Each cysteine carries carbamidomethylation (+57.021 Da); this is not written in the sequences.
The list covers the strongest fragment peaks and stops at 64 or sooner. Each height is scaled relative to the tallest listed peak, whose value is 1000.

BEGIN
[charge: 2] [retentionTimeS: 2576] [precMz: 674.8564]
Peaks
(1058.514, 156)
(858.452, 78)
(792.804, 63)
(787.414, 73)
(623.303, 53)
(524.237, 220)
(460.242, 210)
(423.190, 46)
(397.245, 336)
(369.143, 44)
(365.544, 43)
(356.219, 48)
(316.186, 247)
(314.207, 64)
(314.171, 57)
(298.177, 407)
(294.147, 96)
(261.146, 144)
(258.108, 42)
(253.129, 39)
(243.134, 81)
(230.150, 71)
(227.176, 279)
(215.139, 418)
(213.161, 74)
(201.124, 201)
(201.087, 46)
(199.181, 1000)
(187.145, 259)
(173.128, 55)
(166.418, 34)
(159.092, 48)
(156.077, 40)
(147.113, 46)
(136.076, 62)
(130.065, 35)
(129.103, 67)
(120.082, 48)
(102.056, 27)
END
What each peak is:
147.113 → y1 +K
294.147 → y2 +M[+15.9949]
423.190 → y3 +E
524.237 → y4 +T
623.303 → y5 +V
227.176 → b2 +II
356.219 → b3 +E
129.103 → y1-H2O
230.150 → y2-CH4SO
460.242 → y4-CH4SO
787.414 → y7-CH4SO
858.452 → y8-CH4SO
199.181 → a2
258.108 → int(AAD)
314.171 → int(IEA)
314.207 → int(LVT)
102.056 → imm(E)
ID: IIEAADLVTEM[+15.9949]K - 0.99
Formula: C58H101N13O21S
Share of listed intensity explained: 46%
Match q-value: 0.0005
Observed mass: 1347.698 Da

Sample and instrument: Experimental condition: organism: Treponema pedis; material: cell pellet. The proteins had been digested by trypsin. Spectrometer: Q Exactive.